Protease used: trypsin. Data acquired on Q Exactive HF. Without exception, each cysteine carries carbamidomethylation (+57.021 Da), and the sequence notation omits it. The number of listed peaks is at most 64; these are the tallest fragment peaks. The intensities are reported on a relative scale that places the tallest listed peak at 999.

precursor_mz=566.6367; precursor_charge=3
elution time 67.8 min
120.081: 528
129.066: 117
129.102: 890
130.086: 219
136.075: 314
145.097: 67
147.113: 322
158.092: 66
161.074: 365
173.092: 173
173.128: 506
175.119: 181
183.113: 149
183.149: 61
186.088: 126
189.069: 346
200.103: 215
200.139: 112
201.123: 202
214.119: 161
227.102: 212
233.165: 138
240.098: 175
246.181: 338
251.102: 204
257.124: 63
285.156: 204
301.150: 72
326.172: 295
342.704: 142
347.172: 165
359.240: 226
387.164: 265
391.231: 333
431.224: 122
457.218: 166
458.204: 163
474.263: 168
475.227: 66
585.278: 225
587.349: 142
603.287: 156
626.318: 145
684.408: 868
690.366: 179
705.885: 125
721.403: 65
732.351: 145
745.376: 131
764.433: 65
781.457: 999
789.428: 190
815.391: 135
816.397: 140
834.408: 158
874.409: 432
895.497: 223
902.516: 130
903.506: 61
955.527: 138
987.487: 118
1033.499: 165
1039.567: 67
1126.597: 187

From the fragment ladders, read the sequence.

Precursor m/z = 566.6367, charge = 3+, neutral mass = 1696.888 Da.

Take water plus a proton (19.018) as the start and read the y series from the C-terminus:
y1 175.119: +156.101 = R
y3 359.240: +184.121 = a gap that may be A + L/I (this step gives no order)
y4 474.263: +115.023 = D
y5 587.349: +113.086 = L/I
y6 684.408: +97.059 = P
y7 781.457: +97.049 = P
y8 895.497: +114.040 = N
Delta mass, final y ion to intact peptide (MH+): 802.40 = residues not identified by this step

b series, read from the N-terminus, beginning at a proton (1.007):
b2 257.124: +256.117 = a gap consistent with Q + Q
b4 475.227: +218.103 = a gap that may be A + F (this step gives no order)
b5 603.287: +128.060 = Q

b 603.287 plus y 895.497 differs from the neutral mass plus two protons by 200.12 = a gap that may be L/I + S, or T + V (this step gives no order)

These steps get as far as <gap 256.117><gap 218.103>Q<gap 200.12>NPPLD<gap 184.121>R, leaving the gaps open. L is written for L/I.

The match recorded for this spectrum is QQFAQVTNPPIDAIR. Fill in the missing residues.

256.117 Da is QQ, whose residues add up to 256.117.
218.103 Da is FA, whose residues add up to 218.106.
200.12 Da is VT, whose residues add up to 200.116.
184.121 Da is AI, whose residues add up to 184.121.
Whole peptide: calculated 1696.890 Da, measured 1696.888.

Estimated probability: 0.99
Peak annotations:
120.081,imm(F)
158.092,y1-NH3+
175.119,y1+
240.098,b2-NH3+
257.124,b2+
326.172,internal PID
342.704,y6++
347.172,internal QFA
359.240,y3+
387.164,b3-NH3+
391.231,y7++
457.218,b4-H2O+
458.204,b4-NH3+
474.263,y4+
475.227,b4+
585.278,b5-H2O+
587.349,y5+
603.287,b5+
684.408,y6+
764.433,y7-NH3+
781.457,y7+
895.497,y8+